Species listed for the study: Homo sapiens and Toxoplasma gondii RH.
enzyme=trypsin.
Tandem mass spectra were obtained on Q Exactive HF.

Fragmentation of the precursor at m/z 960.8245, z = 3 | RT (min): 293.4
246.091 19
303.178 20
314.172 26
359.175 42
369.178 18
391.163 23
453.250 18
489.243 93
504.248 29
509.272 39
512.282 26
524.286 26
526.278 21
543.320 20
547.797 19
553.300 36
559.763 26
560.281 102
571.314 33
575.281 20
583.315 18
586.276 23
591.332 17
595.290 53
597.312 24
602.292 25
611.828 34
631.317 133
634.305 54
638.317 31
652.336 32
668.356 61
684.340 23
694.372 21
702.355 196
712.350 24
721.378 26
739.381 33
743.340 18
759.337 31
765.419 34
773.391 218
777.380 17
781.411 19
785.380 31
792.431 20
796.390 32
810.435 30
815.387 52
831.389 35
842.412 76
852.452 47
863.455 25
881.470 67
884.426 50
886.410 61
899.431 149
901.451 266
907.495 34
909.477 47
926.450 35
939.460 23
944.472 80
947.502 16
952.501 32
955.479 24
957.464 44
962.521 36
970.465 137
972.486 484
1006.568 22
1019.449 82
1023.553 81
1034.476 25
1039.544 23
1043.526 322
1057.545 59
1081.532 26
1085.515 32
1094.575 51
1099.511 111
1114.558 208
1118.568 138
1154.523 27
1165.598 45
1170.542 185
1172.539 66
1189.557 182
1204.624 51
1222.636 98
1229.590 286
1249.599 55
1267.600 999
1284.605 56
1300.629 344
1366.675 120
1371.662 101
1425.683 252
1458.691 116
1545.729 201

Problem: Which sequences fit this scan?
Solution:
* EALLGSPAAAAAAAGISSAADAAAQAAAAGEAGR	0.99

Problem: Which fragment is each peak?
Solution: 303.18 [y3], 489.24 [y5], 560.28 [y6], 631.32 [y7], 702.36 [y8], 773.39 [y9], 901.45 [y10], 972.49 [y11], 1043.53 [y12], 1114.56 [y13], 1229.59 [y14], 1300.63 [y15], 1371.66 [y16], 1458.69 [y17], 1545.73 [y18], 314.17 [b3], 571.31 [b6], 668.36 [b7], 810.44 [b9], 881.47 [b10], 952.50 [b11], 1023.55 [b12], 1094.58 [b13], 1222.64 [b15], 684.34 [y8-18], 884.43 [y10-17], 553.30 [b6-18], 721.38 [b8-18], 792.43 [b9-18], 863.46 [b10-18], 1204.62 [b15-18]
Looks chimeric with: NMITGTSQADVALLVVPAEAGGFEGAFSK (3+), giving 246.09 [b2], 359.18 [b3], 509.27 [y5], 638.32 [y6], 785.38 [y7], 899.43 [y9], 970.47 [y10], 1019.45 [b10], 1099.51 [y11], 1170.54 [y12], 1189.56 [b12], 1267.60 [y13]